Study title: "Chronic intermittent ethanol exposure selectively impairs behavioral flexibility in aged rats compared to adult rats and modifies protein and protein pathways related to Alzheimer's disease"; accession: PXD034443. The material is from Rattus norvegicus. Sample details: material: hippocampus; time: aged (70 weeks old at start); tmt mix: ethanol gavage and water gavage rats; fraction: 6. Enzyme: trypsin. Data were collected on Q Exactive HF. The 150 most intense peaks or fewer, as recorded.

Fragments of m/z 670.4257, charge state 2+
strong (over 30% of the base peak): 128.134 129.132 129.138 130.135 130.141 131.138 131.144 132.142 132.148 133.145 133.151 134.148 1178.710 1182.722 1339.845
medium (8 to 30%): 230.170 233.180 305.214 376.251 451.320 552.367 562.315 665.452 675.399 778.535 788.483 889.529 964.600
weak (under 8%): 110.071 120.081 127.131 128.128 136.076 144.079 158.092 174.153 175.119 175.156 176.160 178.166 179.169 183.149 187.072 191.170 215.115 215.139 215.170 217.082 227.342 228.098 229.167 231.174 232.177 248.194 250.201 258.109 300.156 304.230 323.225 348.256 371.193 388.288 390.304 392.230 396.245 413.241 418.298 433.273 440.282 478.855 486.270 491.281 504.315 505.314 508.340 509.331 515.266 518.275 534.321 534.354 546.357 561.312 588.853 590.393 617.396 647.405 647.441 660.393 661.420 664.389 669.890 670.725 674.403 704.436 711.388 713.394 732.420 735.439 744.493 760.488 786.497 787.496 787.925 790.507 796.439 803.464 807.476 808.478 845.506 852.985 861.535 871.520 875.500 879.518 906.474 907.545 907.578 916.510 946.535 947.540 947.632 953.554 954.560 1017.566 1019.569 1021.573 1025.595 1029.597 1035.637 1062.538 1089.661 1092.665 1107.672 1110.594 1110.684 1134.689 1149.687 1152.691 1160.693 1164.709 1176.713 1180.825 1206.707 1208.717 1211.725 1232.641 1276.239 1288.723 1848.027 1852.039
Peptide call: (tmtpro)-AGEILTK(tmtpro)
ID confidence: confident, 99%
Modified residues: a TMTpro tag on the N-terminus and a TMTpro tag on K7 | Error: +0.0 ppm | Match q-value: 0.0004 | Measured neutral mass: 1338.837 Da
Fragment ions: tag reporter 127.131 | tag reporter 128.128 | tag reporter 128.134 | tag reporter 129.132 | tag reporter 129.138 | tag reporter 130.135 | tag reporter 130.141 | tag reporter 131.138 | tag reporter 131.144 | tag reporter 132.142 | tag reporter 132.148 | tag reporter 133.145 | tag reporter 133.151 | tag reporter 134.148 | int(GEI) 300.156 | intact tag 305.214 | a1 348.256 | b1 376.251 | int(GEIL) 413.241 | b2 433.273 | y1 451.320 | a3 534.321 | y2-18 534.354 | y2 552.367 | b3 562.315 | a4 647.405 | y3-18 647.441 | parent-18^2 661.420 | y3 665.452 | b4 675.399 | a5 760.488 | y4 778.535 | b5 788.483 | a6 861.535 | b6-18 871.520 | b6 889.529 | y5 907.578 | y6 964.600 | parent 1339.845